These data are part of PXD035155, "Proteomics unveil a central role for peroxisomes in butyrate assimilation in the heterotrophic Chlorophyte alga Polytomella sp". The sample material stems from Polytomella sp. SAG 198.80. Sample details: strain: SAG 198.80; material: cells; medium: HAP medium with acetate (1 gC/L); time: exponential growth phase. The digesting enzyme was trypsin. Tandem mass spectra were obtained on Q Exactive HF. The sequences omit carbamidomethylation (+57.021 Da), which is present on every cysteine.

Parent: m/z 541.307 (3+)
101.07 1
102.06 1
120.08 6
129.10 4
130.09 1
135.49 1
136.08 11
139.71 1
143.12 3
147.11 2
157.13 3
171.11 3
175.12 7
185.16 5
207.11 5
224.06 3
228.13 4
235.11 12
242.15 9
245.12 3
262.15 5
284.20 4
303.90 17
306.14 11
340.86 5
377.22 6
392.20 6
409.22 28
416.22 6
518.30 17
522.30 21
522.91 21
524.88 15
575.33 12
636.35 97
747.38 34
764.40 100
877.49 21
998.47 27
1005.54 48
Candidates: {"YAAVLVGALQNIFSR": "99%"}
Molecular formula: C75H120N20O20
Share of listed intensity explained: 78%
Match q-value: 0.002
Observed mass: 1620.899 Da
Termini: one end was not made by the enzyme
Fragment ions:
101.07 1 imm(Q)
102.06 1 n/a
120.08 6 imm(F)
129.10 4 n/a
130.09 1 n/a
135.49 1 n/a
136.08 11 imm(Y)
139.71 1 n/a
143.12 3 internal AV-CO
147.11 2 n/a
157.13 3 n/a
171.11 3 internal AV
175.12 7 y1
185.16 5 n/a
207.11 5 a2
224.06 3 n/a
228.13 4 internal NI
235.11 12 b2
242.15 9 internal LQ
245.12 3 y2-NH3
262.15 5 y2
284.20 4 internal AVL
303.90 17 n/a
306.14 11 b3
340.86 5 n/a
377.22 6 n/a
392.20 6 y3-NH3
409.22 28 y3
416.22 6 n/a
518.30 17 b5
522.30 21 y4
522.91 21 n/a
524.88 15 n/a
575.33 12 n/a
636.35 97 y5
747.38 34 y6-NH3
764.40 100 y6
877.49 21 y7
998.47 27 n/a
1005.54 48 y9